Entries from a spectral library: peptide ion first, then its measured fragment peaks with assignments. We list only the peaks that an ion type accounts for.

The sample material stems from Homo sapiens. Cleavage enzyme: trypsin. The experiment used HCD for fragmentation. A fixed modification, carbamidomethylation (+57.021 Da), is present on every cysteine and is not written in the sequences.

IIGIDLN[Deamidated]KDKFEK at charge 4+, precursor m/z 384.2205
120.082 : 4% imm. F
129.103 : 28% y1-H2O
130.087 : 10% y1-NH3
143.119 : 100% int IG-CO
147.114 : 18% y1
171.114 : 22% int IG
199.182 : 52% a2
201.125 : 33% int ID-CO
227.176 : 8% b2
229.120 : 12% int ID
244.131 : 7% int N[Deamidated]K
258.146 : 10% y2-H2O
276.159 : 9% y2
286.142 : 15% int GID
344.148 : 2% int DLN[Deamidated]
372.227 : 2% int KDK
389.214 : 2% y6-NH3++
397.727 : 9% y6++
399.227 : 4% int IGID
423.225 : 11% y3
446.236 : 4% y7-H2O++
446.736 : 4% y7-H2O++ iso1
455.241 : 18% y7++
472.243 : 2% int DLN[Deamidated]K
487.256 : 2% int N[Deamidated]KDK
502.781 : 6% y8-H2O++
511.784 : 28% y8++
551.328 : 13% y4
560.290 : 16% y9-H2O++
569.298 : 97% y9++
625.838 : 8% y10++
645.348 : 5% y11-H2O++
648.339 : 3% y5-H2O
654.351 : 59% y11++
666.351 : 18% y5
794.446 : 14% y6
891.463 : 5% y7-H2O
909.473 : 25% y7
1022.560 : 5% y8
1137.596 : 9% y9
Confidence: secure

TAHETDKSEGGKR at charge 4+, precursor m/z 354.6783
145.097 : 50% a2
173.092 : 7% b2
175.119 : 42% y1
180.622 : 10% y3++
181.109 : 25% int AH-CO
189.087 : 21% int TD-CO
209.104 : 56% int AH
209.132 : 20% y4++
217.082 : 12% int TD
239.114 : 14% int HE-CO
244.129 : 10% int DK
249.098 : 6% int HE-H2O
264.648 : 20% y5-H2O++
267.109 : 31% int HE
273.654 : 5% y5++
292.141 : 10% b3-H2O
303.214 : 10% y2
308.164 : 5% y6-H2O++
310.151 : 12% b3
311.657 : 8% y11++++
311.907 : 7% y11++++ iso1
317.170 : 22% y6++
338.146 : 14% int AHE
360.236 : 18% y3
368.156 : 7% int HET
381.217 : 20% y7++
400.231 : 11% y4-NH3
415.206 : 36% y11+++
417.257 : 100% y4
421.183 : 6% b4-H2O
438.731 : 10% y8++
438.885 : 10% y12+++
439.196 : 7% b4
483.183 : 24% int HETD
489.255 : 12% y9++
528.289 : 12% y5-H2O
544.771 : 19% y10-H2O++
546.300 : 56% y5
553.776 : 15% y10++
615.322 : 13% y6-H2O
633.332 : 91% y6
761.427 : 9% y7
876.454 : 7% y8
Confidence: secure

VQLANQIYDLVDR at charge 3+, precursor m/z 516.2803
136.076 : 48% imm. Y
175.119 : 46% y1
201.125 : 4% int DL-CO
228.135 : 43% b2
229.118 : 5% int DL
243.109 : 9% int NQ
279.098 : 13% int YD
341.219 : 13% b3
389.216 : 24% y3
412.257 : 22% b4
502.299 : 73% y4
526.305 : 7% b5
617.325 : 67% y5
637.328 : 26% b6-NH3
654.360 : 22% b6
780.391 : 100% y6
Confidence: secure